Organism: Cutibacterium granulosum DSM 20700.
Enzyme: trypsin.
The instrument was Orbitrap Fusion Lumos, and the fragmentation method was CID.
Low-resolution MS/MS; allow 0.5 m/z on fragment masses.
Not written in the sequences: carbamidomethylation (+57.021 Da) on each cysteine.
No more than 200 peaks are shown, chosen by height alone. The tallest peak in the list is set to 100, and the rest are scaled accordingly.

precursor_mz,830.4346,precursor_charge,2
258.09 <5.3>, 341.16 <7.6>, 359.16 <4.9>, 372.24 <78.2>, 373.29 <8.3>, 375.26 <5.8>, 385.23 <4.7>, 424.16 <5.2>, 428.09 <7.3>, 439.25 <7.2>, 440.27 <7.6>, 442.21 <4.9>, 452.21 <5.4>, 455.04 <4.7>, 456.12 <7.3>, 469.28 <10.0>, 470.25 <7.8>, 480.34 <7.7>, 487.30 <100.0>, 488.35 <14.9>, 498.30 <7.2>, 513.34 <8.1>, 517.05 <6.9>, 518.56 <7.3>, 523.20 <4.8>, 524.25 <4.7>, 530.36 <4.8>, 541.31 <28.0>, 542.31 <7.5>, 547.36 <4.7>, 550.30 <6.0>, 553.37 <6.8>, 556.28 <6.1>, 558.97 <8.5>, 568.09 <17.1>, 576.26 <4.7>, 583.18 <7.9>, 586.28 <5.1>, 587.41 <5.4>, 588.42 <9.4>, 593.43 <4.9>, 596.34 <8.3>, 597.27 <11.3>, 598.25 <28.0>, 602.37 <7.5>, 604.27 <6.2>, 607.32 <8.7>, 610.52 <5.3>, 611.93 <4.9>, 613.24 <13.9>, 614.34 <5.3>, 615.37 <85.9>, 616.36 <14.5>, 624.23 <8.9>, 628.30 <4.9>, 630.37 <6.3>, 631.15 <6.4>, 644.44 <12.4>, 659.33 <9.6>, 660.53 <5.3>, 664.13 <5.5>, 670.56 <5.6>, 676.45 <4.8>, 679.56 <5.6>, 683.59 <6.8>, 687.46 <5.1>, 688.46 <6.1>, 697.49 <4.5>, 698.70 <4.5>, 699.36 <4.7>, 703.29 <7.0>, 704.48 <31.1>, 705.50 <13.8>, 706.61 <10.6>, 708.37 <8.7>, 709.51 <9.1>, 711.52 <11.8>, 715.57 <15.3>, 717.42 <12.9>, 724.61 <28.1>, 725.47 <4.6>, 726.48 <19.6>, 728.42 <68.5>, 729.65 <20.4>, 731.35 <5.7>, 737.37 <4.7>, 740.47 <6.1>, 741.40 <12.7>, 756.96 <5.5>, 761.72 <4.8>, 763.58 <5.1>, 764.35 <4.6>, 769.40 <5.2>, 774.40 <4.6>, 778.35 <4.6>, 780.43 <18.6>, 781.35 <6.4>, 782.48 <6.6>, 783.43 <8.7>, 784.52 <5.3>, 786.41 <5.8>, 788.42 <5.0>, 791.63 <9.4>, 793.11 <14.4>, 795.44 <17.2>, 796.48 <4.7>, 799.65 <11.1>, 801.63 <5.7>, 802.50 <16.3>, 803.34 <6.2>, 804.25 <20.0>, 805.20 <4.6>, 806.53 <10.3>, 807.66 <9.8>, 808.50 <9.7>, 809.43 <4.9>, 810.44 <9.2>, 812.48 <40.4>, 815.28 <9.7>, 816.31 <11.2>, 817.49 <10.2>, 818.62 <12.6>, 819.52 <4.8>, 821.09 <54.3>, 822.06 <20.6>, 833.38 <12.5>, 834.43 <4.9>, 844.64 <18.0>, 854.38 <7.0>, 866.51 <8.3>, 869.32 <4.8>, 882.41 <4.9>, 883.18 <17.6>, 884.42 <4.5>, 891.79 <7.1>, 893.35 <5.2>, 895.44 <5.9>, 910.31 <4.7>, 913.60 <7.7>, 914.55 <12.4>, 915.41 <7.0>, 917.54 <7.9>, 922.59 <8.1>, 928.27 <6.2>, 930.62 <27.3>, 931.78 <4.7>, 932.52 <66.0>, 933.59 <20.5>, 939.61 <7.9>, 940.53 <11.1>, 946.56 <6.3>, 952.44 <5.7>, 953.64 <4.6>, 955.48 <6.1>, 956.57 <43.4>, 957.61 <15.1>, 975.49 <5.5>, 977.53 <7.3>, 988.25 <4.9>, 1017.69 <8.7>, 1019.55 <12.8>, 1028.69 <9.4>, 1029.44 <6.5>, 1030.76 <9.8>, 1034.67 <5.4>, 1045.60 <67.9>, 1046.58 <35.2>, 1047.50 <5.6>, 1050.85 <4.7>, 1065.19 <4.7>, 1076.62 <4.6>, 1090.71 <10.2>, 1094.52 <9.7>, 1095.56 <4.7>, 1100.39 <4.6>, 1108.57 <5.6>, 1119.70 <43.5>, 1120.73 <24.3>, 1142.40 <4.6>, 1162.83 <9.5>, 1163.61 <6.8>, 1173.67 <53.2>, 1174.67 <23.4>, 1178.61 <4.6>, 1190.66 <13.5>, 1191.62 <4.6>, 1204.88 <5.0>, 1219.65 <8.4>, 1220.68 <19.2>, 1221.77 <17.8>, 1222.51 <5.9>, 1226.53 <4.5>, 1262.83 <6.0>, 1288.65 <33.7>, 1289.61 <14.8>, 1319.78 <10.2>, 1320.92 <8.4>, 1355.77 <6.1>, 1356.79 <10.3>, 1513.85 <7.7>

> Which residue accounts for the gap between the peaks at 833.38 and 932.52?
Between the peaks lies a gap of 99.14, matching valine (V), for which the residue mass is 99.07.

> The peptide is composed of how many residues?
Peptide length = 14 residues.

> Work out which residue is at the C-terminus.
Lysine (K).

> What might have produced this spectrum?
LVQEAYEVLQDPQK
ID confidence: near certain

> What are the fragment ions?
y3 372.24 | y4 487.30 | y5 615.37 | y6 728.42 | y8 956.57 | y9 1119.70 | y10 1190.66 | y11 1319.78 | y12^2+ 724.61 | b3 341.16 | b5 541.31 | b6 704.48 | b7 833.38 | b8 932.52 | b9 1045.60 | b10 1173.67 | b11 1288.65 | b13 1513.85 | y4-H2O 469.28 | y7-NH3 810.44 | b4-H2O 452.21 | b6-NH3 687.46 | b8-H2O 914.55 | a5 513.34 | a6 676.45 | prec-H2O^2+ 821.09 | y3 M+1 373.29 | y4 M+1 488.35 | b5 M+1 542.31 | y5 M+1 616.36 | b6 M+1 705.50 | b7 M+1 834.43 | b8 M+1 933.59 | y8 M+1 957.61 | b9 M+1 1046.58 | y9 M+1 1120.73 | b10 M+1 1174.67 | y10 M+1 1191.62 | b11 M+1 1289.61 | y11 M+1 1320.92